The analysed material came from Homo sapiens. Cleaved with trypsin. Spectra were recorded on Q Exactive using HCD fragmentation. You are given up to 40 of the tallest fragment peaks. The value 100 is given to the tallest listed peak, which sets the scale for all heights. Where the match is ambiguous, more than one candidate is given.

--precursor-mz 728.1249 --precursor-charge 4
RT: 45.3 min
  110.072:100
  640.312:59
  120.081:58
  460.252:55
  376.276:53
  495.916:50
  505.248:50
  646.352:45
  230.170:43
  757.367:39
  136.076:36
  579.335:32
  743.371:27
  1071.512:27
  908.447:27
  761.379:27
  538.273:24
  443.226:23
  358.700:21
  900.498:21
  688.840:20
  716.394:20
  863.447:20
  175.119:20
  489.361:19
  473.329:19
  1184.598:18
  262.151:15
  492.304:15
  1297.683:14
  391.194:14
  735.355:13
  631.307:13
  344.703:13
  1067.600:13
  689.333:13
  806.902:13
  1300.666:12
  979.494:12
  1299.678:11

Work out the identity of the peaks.
y1+ 175.119, y2+ 262.151, y4+ 460.252, y6+ 646.352, y7+ 761.379, y8+ 908.447, y9+ 1071.512, y10+ 1184.598, y11+ 1297.683, b2+ 492.304, b3+ 579.335, b4+ 716.394, b4++ 358.700, b9++ 640.312, b10++ 688.840, b11++ 757.367, b11+++ 505.248, b12++ 806.902, b12+++ 538.273, y4-NH3+ 443.226, y7-H2O+ 743.371, b9-H2O++ 631.307, imm H 110.072, imm F 120.081, imm Y 136.076, whole tag 230.170

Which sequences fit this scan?
[+229.1629]-YVSHFETEGPHVLLYFDSVPTSR [0.99]

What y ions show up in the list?
y1, y2, y4, y6, y7, y8, y9, y10 and y11.

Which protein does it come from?
Complement C4-A (C4A, P0C0L4), residues 1511 to 1533 (not unique: other genes encoding it, 1).